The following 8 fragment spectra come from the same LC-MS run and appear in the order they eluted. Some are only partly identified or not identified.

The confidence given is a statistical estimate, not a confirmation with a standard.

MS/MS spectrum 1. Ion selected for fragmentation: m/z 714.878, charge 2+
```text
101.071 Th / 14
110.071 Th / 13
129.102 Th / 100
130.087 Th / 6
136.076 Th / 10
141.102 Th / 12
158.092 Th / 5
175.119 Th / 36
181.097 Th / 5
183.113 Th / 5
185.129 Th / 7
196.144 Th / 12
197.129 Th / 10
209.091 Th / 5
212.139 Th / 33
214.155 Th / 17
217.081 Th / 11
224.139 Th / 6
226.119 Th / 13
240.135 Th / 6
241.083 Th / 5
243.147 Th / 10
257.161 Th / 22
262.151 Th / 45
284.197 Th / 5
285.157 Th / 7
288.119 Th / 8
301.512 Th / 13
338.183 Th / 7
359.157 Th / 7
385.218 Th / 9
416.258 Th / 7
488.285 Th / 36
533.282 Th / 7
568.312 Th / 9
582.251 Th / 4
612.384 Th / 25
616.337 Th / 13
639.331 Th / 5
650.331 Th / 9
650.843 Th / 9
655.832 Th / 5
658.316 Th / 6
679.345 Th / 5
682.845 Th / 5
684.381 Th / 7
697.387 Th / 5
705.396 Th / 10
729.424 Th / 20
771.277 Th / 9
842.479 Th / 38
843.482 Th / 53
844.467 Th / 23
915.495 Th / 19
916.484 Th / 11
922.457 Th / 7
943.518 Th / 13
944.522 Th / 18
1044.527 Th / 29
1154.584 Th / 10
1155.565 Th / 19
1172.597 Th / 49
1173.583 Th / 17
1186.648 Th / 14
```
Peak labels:
175.119	y1
416.258	y4
616.337	y6
729.424	y7
844.467	y8
915.495	y9
1044.527	y10
1172.597	y11
650.843	y12^2
257.161	b2
385.218	b3
158.092	y1-NH3
1154.584	y11-H2O
1155.565	y11-NH3
240.135	b2-NH3
101.071	a1
Rank 1: [Carbamidomethyl]-AKQEADIAEAVAR
Posterior probability: 40%
Other possibilities: AK[Carbamidomethyl]QEADIAEAVAR (confidence 30%)
Too few site-determining ions to place the modification firmly.
Precursor neutral mass: 1427.741 Da

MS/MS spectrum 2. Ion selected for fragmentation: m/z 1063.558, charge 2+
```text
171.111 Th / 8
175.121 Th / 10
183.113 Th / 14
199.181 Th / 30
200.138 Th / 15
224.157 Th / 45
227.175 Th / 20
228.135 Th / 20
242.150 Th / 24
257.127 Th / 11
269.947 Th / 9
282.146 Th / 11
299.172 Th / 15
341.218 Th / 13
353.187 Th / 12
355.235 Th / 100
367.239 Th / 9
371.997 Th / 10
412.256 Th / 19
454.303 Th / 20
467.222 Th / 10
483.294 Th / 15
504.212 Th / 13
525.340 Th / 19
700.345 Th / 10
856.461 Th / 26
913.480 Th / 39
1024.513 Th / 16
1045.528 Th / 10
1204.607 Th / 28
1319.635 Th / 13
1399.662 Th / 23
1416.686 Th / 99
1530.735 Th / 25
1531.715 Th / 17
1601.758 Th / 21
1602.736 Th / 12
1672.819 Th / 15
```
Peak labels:
856.461	y7
913.480	y8
1204.607	y10
1319.635	y11
1416.686	y12
1530.735	y13
1601.758	y14
1672.819	y15
227.175	b2
355.235	b3
454.303	b4
525.340	b5
1024.513	y9-NH3
1399.662	y12-NH3
199.181	a2
171.111	internal VA
200.138	internal QV-CO
228.135	internal QV
242.150	internal IQ
257.127	internal AAN
299.172	internal QVA
341.218	internal IQV
412.256	internal IQVA
504.212	internal PDYQ
Rank 1: LIQVAANPDYQGPNK[Carbamidomethyl]AQNK
Posterior probability: 65%
Precursor neutral mass: 2125.101 Da

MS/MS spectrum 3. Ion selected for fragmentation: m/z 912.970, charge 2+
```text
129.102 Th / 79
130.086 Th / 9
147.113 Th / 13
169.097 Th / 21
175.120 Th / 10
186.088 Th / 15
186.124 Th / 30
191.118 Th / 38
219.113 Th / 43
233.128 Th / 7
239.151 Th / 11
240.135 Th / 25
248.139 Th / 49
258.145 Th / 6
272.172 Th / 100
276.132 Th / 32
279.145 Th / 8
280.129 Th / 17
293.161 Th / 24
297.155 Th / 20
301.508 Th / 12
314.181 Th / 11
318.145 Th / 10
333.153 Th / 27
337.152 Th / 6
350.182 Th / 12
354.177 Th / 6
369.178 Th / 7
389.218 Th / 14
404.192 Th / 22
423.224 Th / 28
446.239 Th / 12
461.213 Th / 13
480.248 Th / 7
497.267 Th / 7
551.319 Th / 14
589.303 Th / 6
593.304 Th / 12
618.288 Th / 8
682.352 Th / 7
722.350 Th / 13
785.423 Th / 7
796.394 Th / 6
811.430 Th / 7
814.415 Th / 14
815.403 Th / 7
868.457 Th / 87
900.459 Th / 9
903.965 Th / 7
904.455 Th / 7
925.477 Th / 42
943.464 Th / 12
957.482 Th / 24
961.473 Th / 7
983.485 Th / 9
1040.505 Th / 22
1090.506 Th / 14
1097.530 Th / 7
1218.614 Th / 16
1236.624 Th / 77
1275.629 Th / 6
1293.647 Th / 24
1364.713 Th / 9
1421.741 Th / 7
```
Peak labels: none made
Rank 1: no reliable match
Precursor neutral mass: 1823.925 Da

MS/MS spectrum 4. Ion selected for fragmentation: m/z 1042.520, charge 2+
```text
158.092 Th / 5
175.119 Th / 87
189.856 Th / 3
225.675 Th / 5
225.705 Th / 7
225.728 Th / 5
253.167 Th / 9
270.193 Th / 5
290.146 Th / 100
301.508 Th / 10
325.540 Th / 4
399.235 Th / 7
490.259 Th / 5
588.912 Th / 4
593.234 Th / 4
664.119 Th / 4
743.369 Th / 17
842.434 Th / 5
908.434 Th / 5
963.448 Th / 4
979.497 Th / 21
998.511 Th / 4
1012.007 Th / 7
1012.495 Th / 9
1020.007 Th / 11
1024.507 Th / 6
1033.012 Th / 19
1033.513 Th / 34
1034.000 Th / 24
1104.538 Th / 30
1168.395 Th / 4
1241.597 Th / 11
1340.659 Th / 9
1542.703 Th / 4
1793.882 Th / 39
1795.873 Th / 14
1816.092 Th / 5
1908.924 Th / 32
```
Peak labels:
175.119	y1
290.146	y2
593.234	y5
1104.538	y10
1241.597	y11
1340.659	y12
270.193	b2
399.235	b3
743.369	b7
842.434	b8
979.497	b9
1793.882	b17
1908.924	b18
158.092	y1-NH3
253.167	b2-NH3
1033.012	parent-H2O^2
1033.513	parent-NH3^2
Rank 1: LRESGAEVHPVTLTGMDDR as its M+1 isotope
Posterior probability: 90%
Mods: none | Calculated monoisotopic mass: 2082.0164 Da | Precursor neutral mass: 2083.025 Da (M+1 peak) | Order not fixed by the main ion series: L1-R2, S4-E7, P10-T14, G15-D17

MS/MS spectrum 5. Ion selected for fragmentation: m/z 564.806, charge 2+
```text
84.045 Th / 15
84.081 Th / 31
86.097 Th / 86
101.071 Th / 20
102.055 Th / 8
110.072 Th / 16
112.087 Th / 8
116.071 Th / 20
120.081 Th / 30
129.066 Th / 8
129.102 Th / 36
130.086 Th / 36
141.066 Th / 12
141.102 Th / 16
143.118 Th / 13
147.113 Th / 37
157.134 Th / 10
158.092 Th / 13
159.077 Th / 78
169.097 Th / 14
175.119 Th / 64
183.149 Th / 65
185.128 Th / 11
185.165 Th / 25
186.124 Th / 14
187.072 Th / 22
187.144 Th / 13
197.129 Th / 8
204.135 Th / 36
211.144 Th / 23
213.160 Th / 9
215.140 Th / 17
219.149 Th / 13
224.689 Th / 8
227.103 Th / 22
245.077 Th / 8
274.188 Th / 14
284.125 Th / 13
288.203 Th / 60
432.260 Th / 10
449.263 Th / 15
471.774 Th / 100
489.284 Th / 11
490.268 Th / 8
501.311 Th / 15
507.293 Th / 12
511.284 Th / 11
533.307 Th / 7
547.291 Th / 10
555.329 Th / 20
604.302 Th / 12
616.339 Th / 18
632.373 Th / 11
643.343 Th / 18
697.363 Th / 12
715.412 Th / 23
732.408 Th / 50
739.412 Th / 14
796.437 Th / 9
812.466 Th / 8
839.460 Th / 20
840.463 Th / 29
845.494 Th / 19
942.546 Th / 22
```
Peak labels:
147.113	y1
432.260	y3
547.291	y4
732.408	y5
845.494	y6
942.546	y7
471.774	y7^2
507.293	y8^2
187.072	b2
284.125	b3
697.363	b6
129.102	y1-H2O
130.086	y1-NH3
159.077	a2
796.437	internal PIK[Carbamidomethyl]DWV
84.081	Imm-K-NH3
86.097	Imm-L/I
Rank 1: DAPIK[Carbamidomethyl]DWVK
Posterior probability: 70%
Precursor neutral mass: 1127.597 Da

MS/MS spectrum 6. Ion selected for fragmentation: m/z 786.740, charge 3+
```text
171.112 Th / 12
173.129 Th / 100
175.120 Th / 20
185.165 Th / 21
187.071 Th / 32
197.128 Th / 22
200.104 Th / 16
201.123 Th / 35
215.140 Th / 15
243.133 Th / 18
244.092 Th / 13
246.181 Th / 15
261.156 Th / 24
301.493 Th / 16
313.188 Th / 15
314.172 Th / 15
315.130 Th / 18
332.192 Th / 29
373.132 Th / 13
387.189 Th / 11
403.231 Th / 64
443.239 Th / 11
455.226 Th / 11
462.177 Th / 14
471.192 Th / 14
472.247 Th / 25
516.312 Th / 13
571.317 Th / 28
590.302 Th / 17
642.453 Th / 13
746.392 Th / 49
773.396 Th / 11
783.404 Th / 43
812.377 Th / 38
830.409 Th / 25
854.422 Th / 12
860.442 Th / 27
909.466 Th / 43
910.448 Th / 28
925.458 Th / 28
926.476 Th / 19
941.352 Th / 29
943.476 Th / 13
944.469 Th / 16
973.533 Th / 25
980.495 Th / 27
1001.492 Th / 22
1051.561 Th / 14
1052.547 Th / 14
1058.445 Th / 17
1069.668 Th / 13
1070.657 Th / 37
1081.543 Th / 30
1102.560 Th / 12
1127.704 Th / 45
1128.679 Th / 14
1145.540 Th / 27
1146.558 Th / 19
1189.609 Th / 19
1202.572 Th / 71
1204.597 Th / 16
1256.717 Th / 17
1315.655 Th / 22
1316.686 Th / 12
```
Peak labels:
261.156	y2
332.192	y3
403.231	y4
516.312	y5
944.469	y9
1001.492	y10
1145.540	y12
1202.572	y13
1315.655	y14
201.123	b2
387.189	b4
943.476	b10
314.172	y6-NH3^2
926.476	y9-H2O
812.377	b9-H2O
925.458	b10-H2O
173.129	a2
313.188	internal QIA
315.130	internal GEQ
373.132	internal ADEG
Rank 1: TVADEGSLGIVIGGSGNGEQIAANK as its M+1 isotope
Posterior probability: 99%
Mods: none | Calculated monoisotopic mass: 2356.1870 Da | Precursor neutral mass: 2357.198 Da (M+1 peak) | Order not fixed by the main ion series: T1-V2, A3-D4, E5-I10, G14-S15, N17-Q20, N24-K25

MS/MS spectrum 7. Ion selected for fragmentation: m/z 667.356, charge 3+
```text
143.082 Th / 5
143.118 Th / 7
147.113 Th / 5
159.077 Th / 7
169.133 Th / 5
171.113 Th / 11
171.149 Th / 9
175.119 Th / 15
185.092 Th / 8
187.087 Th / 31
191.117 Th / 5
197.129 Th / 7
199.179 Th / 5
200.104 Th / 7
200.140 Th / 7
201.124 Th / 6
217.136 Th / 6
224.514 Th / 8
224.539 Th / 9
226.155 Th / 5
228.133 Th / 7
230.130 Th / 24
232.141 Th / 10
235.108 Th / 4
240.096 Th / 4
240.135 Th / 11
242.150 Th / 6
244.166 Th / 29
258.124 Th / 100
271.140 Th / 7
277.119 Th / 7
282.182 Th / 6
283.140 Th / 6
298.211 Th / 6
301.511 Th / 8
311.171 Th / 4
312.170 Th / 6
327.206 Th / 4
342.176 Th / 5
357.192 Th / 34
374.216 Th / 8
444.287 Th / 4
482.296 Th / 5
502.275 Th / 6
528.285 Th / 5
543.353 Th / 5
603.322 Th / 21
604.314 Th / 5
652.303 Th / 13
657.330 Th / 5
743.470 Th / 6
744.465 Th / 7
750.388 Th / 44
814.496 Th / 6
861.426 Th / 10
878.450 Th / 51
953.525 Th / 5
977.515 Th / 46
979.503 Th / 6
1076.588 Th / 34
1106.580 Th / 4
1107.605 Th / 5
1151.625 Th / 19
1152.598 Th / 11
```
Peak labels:
175.119	y1
374.216	y4
502.275	y5
603.322	y6
750.388	y7
878.450	y8
977.515	y9
1076.588	y10
159.077	b2
357.192	y4-NH3
861.426	y8-NH3
200.104	internal GAA
327.206	internal VVQ
Rank 1: GTYGASKAWVVQFTQGAAR as its M+2 isotope
Posterior probability: 90%
Mods: none | Calculated monoisotopic mass: 1997.0119 Da | Protein match: SDR family oxidoreductase (OGH68_21850, A0ABY6ICB5) | Protein's organism: Streptomyces peucetius | Precursor neutral mass: 1999.046 Da (M+2 peak) | Order not fixed by the main ion series: G1-T2, Y3-W9, G16-A18

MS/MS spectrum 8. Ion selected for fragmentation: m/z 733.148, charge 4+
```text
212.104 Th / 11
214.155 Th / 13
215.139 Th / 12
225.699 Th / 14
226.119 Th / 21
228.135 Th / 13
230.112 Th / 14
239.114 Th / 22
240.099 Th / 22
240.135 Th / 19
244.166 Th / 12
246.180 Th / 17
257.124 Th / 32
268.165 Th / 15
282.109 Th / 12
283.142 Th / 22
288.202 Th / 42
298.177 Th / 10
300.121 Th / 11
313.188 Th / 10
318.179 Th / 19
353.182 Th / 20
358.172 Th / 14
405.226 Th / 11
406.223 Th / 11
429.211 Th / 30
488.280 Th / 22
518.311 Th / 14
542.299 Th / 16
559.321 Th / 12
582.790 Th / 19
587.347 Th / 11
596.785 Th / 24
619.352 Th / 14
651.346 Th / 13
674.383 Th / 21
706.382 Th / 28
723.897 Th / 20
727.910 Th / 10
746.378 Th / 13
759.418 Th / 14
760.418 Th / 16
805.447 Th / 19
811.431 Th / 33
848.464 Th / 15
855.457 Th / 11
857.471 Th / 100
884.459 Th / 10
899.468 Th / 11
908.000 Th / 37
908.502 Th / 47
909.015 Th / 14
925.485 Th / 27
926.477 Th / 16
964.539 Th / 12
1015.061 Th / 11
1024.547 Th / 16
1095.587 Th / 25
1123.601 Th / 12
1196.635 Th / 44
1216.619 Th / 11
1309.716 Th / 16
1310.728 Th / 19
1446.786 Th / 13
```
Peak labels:
288.202	y2
488.280	y4
587.347	y5
674.383	y6
811.431	y7
406.223	y7^2
925.485	y8
1024.547	y9
1095.587	y10
1196.635	y11
1309.716	y12
1446.786	y13
723.897	y13^2
759.418	y14^2
857.471	y16^2
908.000	y17^2
964.539	y18^2
1015.061	y19^2
429.211	b4
542.299	b5
848.464	y16-H2O^2
899.468	y17-NH3^2
283.142	b3-H2O
212.104	internal TQ-H2O
215.139	internal TL
230.112	internal TQ
257.124	internal QQ
268.165	internal PVA
298.177	internal TPV
313.188	internal QIA
358.172	internal TQQ
405.226	internal PVAH
518.311	internal PVAHL
619.352	internal PVAHLT
908.502	y17^2+i
1310.728	y12+i
Rank 1: ATQQIAADTTLTPVAHLTAVNHSVAELR as its M+1 isotope
Posterior probability: 99%
Mods: none | Calculated monoisotopic mass: 2927.5465 Da | Protein match: Methylenetetrahydrofolate reductase (metF, A0ABY6I6P8) | Protein's organism: Streptomyces peucetius | Precursor neutral mass: 2928.563 Da (M+1 peak) | Order not fixed by the main ion series: A1-Q4, A6-T9, P13-V14, A25-E26, L27-R28

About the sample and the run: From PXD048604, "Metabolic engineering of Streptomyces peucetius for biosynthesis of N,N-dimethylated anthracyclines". The specimen is from Streptomyces peucetius subsp. caesius. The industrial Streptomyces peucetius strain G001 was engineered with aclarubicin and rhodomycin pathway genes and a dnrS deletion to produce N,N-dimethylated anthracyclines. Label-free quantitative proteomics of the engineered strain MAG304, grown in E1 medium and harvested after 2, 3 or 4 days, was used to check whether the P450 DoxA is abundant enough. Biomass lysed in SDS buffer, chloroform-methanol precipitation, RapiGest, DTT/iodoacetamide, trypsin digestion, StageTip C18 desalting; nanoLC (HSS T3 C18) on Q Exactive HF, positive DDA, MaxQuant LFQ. Digest: trypsin. Which instrument and fragmentation? Q Exactive HF and HCD.